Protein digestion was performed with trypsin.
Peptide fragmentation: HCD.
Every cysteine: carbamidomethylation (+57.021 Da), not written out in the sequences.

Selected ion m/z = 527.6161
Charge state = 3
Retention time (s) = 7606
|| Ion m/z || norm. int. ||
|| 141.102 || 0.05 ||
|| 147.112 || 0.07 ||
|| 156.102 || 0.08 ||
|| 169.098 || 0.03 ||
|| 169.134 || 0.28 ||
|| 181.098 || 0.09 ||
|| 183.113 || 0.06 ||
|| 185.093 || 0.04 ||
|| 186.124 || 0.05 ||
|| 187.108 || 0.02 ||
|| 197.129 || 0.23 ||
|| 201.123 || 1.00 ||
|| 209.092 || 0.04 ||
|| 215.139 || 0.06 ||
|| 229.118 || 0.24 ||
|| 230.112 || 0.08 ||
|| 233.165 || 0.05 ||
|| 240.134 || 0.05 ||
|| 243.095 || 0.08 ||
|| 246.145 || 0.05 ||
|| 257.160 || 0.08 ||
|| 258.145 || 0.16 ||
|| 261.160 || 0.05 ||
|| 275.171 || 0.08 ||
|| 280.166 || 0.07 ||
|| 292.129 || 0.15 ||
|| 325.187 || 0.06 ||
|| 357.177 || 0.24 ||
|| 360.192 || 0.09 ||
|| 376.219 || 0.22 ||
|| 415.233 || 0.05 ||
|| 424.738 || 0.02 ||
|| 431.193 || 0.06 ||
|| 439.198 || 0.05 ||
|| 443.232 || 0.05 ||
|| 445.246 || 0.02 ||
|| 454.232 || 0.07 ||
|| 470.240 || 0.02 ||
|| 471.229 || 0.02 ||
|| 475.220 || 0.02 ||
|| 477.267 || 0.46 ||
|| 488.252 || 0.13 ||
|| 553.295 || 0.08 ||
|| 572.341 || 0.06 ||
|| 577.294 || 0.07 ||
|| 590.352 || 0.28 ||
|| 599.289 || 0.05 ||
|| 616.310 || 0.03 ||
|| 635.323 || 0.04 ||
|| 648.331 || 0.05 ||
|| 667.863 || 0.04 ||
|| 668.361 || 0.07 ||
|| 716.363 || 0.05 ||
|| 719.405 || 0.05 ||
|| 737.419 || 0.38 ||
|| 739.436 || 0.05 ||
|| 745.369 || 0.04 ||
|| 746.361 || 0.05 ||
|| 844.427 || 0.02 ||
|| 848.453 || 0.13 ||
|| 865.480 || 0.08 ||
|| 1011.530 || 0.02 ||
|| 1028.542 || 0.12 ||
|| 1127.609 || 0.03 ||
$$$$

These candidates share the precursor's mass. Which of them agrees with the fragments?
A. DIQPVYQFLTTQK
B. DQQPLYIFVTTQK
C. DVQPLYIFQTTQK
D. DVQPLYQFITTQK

Option: A; peptide: DIQPVYQFLTTQK. Matched b and y ions by option: 15 for A, 4 for B, 8 for C and 11 for D.

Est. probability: 99%
Ion assignments: 147.112 is y1 | 169.134 is internal PV-CO | 197.129 is internal PV | 201.123 is a2 | 215.139 is internal LT | 229.118 is b2 | 230.112 is internal TQ | 233.165 is internal FL-CO | 257.160 is y2-H2O | 258.145 is y2-NH3 | 261.160 is internal FL | 275.171 is y2 | 292.129 is internal YQ | 325.187 is internal QPV | 357.177 is b3 | 360.192 is internal PVY | 376.219 is y3 | 439.198 is internal YQF | 454.232 is b4 | 477.267 is y4 | 488.252 is internal QPVY | 553.295 is b5 | 572.341 is y5-H2O | 590.352 is y5 | 635.323 is internal PVYQF | 667.863 is y11-H2O++ | 668.361 is y11-H2O++ isotope | 716.363 is b6 | 719.405 is y6-H2O | 737.419 is y6 | 844.427 is b7 | 848.453 is y7-NH3 | 865.480 is y7 | 1028.542 is y8 | 1127.609 is y9